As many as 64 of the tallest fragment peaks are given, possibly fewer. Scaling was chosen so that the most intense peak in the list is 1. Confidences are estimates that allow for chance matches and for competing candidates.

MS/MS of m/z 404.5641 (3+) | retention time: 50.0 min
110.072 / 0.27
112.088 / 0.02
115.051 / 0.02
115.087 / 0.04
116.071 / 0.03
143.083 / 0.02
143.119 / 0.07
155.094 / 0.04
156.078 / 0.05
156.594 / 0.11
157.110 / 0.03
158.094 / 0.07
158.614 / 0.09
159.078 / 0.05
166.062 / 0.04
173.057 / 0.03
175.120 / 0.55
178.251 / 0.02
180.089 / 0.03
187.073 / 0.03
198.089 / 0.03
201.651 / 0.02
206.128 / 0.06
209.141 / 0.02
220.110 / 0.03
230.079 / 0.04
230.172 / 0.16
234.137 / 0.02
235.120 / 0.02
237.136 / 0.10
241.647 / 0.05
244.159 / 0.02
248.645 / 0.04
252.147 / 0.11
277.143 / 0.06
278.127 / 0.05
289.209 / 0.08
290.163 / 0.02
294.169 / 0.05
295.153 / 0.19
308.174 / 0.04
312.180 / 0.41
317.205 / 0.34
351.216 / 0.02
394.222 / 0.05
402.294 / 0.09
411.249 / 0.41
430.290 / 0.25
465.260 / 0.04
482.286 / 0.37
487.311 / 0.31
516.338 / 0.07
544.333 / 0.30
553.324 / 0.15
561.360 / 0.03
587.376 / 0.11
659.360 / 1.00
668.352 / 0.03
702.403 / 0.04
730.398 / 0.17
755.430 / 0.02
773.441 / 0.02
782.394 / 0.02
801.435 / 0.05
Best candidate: [TMT6plex]-SLGGDAAVHR, high
Molecular formula: C48[13C]4H87N16[15N]O16
Calculated mass: 1210.6621 Da
Mass error: +6.9 ppm
Explained intensity: 86%
Cleavages seen: 9 of 9
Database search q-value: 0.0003
Protein match: Dihydropteroate synthase (Dhaf_0151, B8FZD6)
Termini: one end was not made by the enzyme
Residues the ladder does not order: none
What each peak is: y1 = 175.12, y2 = 312.18, y2 2+ = 156.59, y3 = 411.25, y3 2+ = 206.13, y4 = 482.29, y4 2+ = 241.65, y5 = 553.32, y6 = 668.35, y8 = 782.39, b1 = 317.21, b2 = 430.29, b3 = 487.31, b4 = 544.33, b5 = 659.36, b6 = 730.40, b7 = 801.44, y1-H2O = 157.11, y1-NH3 = 158.09, y2-H2O = 294.17, y2-NH3 = 295.15, y3-NH3 = 394.22, y4-NH3 = 465.26, a1 = 289.21, a2 = 402.29, a4 = 516.34, a6 = 702.40, a7 = 773.44, int GG = 115.05, int AA-CO = 115.09, int AA = 143.08, int DA-CO = 159.08, int GD = 173.06, int DA = 187.07, int VH-CO = 209.14, int GGD = 230.08, int VH = 237.14, int AVH = 308.17, imm. H = 110.07, imm. R-NH3 = 112.09, tag ion = 230.17

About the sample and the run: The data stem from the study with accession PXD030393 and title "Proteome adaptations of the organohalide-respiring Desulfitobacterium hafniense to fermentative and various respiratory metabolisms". The sample was sourced from Desulfitobacterium hafniense DCB-2. Protease: trypsin. Precursors were fragmented using HCD; instrument: Orbitrap Fusion Lumos.